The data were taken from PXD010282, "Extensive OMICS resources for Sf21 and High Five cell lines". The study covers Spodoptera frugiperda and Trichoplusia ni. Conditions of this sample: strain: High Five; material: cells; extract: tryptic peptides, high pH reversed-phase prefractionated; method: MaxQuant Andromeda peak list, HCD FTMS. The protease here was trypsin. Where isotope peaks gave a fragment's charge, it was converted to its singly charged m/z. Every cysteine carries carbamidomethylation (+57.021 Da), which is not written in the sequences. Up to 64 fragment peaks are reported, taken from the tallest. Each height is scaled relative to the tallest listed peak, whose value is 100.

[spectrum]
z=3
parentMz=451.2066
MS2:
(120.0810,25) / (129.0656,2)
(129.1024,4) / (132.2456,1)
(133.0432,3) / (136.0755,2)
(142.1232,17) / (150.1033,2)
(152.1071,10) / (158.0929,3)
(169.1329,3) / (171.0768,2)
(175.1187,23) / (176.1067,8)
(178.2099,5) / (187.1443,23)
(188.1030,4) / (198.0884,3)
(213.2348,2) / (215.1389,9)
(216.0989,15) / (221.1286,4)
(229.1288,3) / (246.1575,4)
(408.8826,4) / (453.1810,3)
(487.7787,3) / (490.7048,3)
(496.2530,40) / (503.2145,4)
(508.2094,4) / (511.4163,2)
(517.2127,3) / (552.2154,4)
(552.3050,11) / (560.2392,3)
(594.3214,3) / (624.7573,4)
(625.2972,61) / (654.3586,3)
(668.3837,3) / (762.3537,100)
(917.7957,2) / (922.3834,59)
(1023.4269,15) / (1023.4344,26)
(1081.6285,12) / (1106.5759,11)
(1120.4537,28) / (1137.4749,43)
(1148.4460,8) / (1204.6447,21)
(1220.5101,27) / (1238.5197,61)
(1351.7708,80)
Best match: LTNTCHESYAR (prob. 0.99)
Error: -0.5 ppm; Bonds covered: 9 of 10; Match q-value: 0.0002; Observed mass: 1350.598 Da; Order not shown by the fragments: S8-Y9
Matched peaks: 762.35 y6, 1238.52 y10, 625.30 y5, 922.38 y7, 1137.47 y9, 496.25 y4, 1120.45 y9-NH3, 1220.51 y10-H2O, 1023.43 y8, 187.14 a2, 175.12 y1, 216.10 internal TN, 215.14 b2, 503.21 y8-H2O^2+, 246.16 y2, 188.10 internal TN-CO, 158.09 y1-NH3, 453.18 y7-NH3^2+, 133.04 immonium C(cam), 560.24 y9-H2O^2+, 229.13 y2-NH3, 198.09 internal TN-H2O, 136.08 immonium Y